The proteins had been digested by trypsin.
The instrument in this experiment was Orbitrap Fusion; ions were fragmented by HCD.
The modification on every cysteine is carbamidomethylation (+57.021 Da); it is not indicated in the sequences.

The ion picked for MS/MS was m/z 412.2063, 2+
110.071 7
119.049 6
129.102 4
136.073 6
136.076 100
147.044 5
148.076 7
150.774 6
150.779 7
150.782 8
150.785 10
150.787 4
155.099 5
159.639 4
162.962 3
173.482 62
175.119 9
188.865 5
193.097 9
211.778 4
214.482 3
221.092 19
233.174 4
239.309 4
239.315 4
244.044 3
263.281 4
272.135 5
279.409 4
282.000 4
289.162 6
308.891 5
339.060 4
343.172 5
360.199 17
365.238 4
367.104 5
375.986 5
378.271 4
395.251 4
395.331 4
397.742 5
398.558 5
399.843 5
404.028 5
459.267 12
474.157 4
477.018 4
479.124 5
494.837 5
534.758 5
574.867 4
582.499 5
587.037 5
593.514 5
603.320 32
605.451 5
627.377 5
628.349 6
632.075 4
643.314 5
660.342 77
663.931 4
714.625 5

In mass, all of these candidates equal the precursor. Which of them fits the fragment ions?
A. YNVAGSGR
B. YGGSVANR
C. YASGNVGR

Answer: B, YGGSVANR. Per candidate, the matched b and y ions number 2 for A, 7 for B and 2 for C.

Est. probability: 0.99
Matched peaks: [(175.119, "y1"), (289.162, "y2"), (360.199, "y3"), (459.267, "y4"), (603.320, "y6"), (660.342, "y7"), (221.092, "b2"), (272.135, "y2-NH3"), (343.172, "y3-NH3"), (643.314, "y7-NH3"), (193.097, "a2"), (136.076, "Y immonium")]